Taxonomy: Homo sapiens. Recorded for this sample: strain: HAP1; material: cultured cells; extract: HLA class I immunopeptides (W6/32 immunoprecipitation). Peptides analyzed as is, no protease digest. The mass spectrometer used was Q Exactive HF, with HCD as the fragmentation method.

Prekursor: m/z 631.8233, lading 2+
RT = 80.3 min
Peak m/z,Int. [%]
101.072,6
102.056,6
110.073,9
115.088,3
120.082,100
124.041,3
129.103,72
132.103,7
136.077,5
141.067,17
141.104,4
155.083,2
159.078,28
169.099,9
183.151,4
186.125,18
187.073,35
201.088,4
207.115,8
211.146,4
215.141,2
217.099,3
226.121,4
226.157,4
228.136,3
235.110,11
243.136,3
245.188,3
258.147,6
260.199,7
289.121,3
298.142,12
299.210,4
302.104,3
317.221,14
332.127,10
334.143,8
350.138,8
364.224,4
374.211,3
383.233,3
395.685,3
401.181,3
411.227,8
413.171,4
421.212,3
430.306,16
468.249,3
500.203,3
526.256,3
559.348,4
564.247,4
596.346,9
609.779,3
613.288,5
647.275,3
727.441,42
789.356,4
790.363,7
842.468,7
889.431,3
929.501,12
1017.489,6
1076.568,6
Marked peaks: y1 +L (132.103), y2 +K (260.199), y3 +G (317.221), y4 +L (430.306), y5 +E (559.348), y7 +PA (727.441), y7²⁺ (364.224), y8 +D (842.468), y9 +S (929.501), y10 +F (1076.568), b2 +GE (187.073), b3 +F (334.143), y3-H2O (299.210), a2 (159.078), internal PA-CO (141.104), internal PA (169.099), internal GK (186.125), internal AE (201.088), internal FS-CO (207.115), internal EL-CO (215.141), internal FS-H2O (217.099), internal FS (235.110), internal EL (243.136), internal PAE (298.142), internal FSD-H2O (332.127), internal FSD (350.138), internal PAEL (411.227), internal DPAE (413.171), internal PAELG (468.249), internal PAELGK (596.346), immonium E (102.056), immonium F (120.082)
Proposed peptide: GEFSDPAELGKL (99%)
Elemental formula: C56H87N13O20 | Calculated monoisotopic mass: 1261.6190 Da | Explained intensity: 67% | Bonds covered: 9 of 11 | Organism: Homo sapiens | Residues whose order the peaks leave open: G1-E2, P6-A7